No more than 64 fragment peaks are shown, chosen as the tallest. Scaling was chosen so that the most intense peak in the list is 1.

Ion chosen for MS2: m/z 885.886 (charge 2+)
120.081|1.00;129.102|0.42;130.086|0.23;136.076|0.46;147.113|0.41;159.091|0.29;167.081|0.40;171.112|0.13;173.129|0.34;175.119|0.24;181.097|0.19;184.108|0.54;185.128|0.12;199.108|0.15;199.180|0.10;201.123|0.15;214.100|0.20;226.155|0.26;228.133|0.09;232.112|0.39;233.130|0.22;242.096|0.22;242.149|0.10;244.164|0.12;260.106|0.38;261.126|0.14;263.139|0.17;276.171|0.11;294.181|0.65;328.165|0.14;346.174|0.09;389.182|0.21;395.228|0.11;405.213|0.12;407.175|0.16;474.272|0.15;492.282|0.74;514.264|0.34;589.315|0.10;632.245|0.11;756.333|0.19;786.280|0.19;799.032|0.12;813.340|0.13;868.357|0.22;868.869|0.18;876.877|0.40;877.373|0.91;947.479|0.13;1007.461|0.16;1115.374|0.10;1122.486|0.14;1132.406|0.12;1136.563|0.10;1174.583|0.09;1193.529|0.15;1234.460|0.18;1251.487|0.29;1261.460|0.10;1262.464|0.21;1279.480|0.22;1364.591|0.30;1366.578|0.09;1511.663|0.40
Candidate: QMFGNADMNTFPTFK and a sodium ion in place of a proton (+21.982 Da), position not fixed by the fragments (90%)
Protein: ATP synthase peripheral stalk subunit F6, mitochondrial (ATP5PF, P18859); Position in protein: 80-94
Interpreted peaks:
120.081 → immonium F
877.373 → parent-NH3 2+
492.282 → y4
294.181 → y2
129.102 → y1-H2O
147.113 → y1
1511.663 → y13
876.877 → parent-H2O 2+
232.112 → a2
260.106 → b2
1364.591 → y12
1251.487 → a11
130.086 → y1-NH3
1279.480 → b11
242.096 → b2-H2O
1262.464 → b11-NH3
181.097 → int PT-H2O
756.333 → y13 2+
786.280 → b7
407.175 → b3
199.108 → int PT
474.272 → y4-H2O
1193.529 → y10
1122.486 → y9
328.165 → int TFP-H2O
171.112 → int PT-CO
813.340 → y14-NH3 2+
1132.406 → b10
395.228 → y3
632.245 → b6-NH3
276.171 → y2-H2O
1261.460 → b11-H2O
346.174 → int TFP

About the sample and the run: Species sampled: Homo sapiens. The sample: strain: HBMEC (human brain microvascular endothelial cells). The peptides come from proteins digested with trypsin. The instrument was Q Exactive HF, and the fragmentation method was HCD.